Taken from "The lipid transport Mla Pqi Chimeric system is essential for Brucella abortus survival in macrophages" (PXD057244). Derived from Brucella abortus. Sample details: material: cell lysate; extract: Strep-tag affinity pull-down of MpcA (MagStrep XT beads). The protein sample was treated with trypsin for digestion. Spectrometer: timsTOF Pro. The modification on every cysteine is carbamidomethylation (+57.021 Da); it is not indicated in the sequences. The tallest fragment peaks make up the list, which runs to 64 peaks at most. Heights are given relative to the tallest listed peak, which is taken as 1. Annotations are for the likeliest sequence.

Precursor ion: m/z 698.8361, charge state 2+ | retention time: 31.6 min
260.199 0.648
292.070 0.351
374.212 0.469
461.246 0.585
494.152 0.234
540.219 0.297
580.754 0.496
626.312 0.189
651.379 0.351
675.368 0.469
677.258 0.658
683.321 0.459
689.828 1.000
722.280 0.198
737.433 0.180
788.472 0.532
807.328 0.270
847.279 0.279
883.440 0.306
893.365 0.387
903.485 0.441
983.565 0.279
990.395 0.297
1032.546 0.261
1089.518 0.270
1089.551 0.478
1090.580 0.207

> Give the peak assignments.
374.212 y4, 461.246 y5, 675.368 y7, 689.828 precursor-18^2, 722.280 b6, 788.472 y8, 903.485 y9, 1032.546 y10, 1089.551 y11

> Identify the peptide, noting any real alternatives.
* FCGEDLTLSAAGR - 0.90

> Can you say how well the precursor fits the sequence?
The theoretical value, m/z 698.8299, yields a relative error of +8.9 ppm.